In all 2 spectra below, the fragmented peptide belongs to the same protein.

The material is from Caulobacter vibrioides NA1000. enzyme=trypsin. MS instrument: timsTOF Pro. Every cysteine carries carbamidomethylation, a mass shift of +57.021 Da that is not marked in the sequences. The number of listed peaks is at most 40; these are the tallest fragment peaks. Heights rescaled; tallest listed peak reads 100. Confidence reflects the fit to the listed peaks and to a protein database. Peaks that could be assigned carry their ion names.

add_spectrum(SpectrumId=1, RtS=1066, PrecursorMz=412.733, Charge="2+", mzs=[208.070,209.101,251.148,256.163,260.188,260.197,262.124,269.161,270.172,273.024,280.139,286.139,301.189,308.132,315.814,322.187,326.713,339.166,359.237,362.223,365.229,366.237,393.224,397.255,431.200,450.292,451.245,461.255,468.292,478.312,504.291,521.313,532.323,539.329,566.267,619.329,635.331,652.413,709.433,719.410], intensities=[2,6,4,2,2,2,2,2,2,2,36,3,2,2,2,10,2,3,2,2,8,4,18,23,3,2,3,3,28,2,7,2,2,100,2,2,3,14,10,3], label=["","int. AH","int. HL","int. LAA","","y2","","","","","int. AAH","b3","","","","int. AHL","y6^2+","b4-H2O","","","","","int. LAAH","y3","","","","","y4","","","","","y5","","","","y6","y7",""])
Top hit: DGLAAHLK (prob. 99%)

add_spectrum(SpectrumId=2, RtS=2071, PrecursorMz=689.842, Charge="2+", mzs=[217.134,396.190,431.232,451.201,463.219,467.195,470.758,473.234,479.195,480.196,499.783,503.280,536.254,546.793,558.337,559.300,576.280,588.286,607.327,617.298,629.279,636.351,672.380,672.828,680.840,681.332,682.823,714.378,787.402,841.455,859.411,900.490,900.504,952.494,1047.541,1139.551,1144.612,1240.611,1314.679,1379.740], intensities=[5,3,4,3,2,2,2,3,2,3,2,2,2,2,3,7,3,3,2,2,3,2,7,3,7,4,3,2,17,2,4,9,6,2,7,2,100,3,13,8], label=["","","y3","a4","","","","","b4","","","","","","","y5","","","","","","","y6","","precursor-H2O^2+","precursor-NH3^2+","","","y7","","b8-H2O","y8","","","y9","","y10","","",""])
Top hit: SM[Oxidation]PFIDLGAQQR (prob. 99%)

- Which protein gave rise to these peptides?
  3-amino-5-hydroxybenzoic acid synthase family (CCNA_03726, A0A0H3CCY7).

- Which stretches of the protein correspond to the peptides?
  SMPFIDLGAQQR (2-13), DGLAAHLK (313-320).

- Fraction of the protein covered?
  Of the 386 residues in the protein, the peptides cover 20, or 5%.